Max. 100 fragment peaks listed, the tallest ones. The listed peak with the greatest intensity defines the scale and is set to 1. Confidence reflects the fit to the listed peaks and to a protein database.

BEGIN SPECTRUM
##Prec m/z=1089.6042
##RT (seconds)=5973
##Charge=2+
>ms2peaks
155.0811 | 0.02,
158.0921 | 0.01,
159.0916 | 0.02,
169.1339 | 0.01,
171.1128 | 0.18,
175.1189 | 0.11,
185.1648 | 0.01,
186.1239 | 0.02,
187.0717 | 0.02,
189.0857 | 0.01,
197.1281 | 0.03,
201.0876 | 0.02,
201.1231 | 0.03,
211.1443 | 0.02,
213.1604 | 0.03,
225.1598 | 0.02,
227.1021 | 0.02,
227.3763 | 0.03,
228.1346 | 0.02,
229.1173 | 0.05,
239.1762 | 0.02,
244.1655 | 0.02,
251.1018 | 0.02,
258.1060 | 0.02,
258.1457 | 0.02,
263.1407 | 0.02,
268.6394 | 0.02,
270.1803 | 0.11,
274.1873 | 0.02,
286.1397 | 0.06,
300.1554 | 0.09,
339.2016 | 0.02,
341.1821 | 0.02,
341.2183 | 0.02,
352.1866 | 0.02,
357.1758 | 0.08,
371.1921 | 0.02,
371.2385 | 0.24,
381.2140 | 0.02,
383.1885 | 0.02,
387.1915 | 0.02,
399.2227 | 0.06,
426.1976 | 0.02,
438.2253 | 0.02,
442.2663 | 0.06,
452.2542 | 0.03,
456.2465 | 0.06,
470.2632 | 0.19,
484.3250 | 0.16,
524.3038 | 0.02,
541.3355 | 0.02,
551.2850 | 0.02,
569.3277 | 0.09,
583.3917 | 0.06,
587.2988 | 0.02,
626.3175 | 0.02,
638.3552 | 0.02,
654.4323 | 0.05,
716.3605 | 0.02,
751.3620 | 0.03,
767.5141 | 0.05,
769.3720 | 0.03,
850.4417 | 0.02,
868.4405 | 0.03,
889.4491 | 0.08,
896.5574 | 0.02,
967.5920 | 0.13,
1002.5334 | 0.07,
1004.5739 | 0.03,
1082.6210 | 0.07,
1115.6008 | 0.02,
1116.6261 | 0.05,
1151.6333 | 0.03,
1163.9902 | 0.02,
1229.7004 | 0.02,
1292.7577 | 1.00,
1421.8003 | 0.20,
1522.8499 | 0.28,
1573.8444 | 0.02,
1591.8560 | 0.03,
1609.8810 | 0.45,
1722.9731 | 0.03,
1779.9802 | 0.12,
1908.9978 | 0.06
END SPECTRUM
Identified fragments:
- 175.12: y1
- 274.19: y2
- 371.24: y3
- 484.33: y4
- 583.39: y5
- 654.43: y6
- 767.51: y7
- 896.56: y8
- 967.59: y9
- 1082.62: y10
- 1292.76: y12
- 1421.80: y13
- 1522.85: y14
- 1609.88: y15
- 1722.97: y16
- 1779.98: y17
- 171.11: b2
- 270.18: b3
- 399.22: b4
- 456.25: b5
- 569.33: b6
- 158.09: y1-NH3
- 1591.86: y15-H2O
- 381.21: b4-H2O
- 638.36: b7-H2O
- 868.44: b9-H2O
- 541.34: a6
- 169.13: internal PV-CO
- 185.16: internal VL-CO
- 187.07: internal EG
- 189.09: internal ST
- 197.13: internal PV
- 201.09: internal AE
- 201.12: internal LS
- 211.14: internal PI
- 213.16: internal VL
- 227.10: internal EP
- 229.12: internal VE
- 258.15: internal GLS
- 286.14: internal VEG
- 300.16: internal AVE
- 357.18: internal AVEG
Likeliest peptide: VAVEGLSTEPIDAELAVLPVR [very strong, 99%]
Error: -0.2 ppm | Bond coverage: 18 of 20 | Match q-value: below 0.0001 | Organism: Myxococcus xanthus | Observed mass: 2177.194 Da

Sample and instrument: The sample is from Myxococcus xanthus DK 1622. Sample conditions: strain: DK1622 derivative. Digestion was done with trypsin. Spectrometer: Q Exactive.